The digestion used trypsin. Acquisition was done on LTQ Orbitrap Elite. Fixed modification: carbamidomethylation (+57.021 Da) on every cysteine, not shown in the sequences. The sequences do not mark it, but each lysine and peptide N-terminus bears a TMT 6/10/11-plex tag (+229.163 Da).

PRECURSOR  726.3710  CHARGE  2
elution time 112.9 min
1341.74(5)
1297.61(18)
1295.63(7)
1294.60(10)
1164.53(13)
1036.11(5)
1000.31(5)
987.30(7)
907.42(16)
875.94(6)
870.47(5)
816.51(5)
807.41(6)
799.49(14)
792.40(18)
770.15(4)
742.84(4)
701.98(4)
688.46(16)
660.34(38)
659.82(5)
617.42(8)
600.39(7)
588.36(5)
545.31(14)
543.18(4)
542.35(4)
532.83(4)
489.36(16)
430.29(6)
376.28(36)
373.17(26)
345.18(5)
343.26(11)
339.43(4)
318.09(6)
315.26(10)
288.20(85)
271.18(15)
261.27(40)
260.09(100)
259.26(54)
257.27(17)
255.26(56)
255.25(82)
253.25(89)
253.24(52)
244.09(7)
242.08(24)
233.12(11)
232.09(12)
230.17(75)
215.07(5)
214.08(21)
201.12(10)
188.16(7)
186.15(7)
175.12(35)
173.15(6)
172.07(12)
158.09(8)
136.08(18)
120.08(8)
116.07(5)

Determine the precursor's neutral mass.
The value is 1450.727 Da, the product of (m/z − 1.00728) and 2.

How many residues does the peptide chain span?
Its length is 11 residues.

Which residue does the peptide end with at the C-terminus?
R = arginine.

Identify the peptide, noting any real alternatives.
LSDDFNGADLR
ID confidence: 0.99

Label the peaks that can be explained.
F immonium 120.08; y1-NH3 158.09; y1 175.12; cleaved tag 230.17; int GAD 244.09; y2-NH3 271.18; y2 288.20; a1 315.26; int SDD 318.09; b1 343.26; b2 430.29; b3 545.31; b4 660.34; y7 792.40; b5 807.41; y8 907.42; b9 1164.53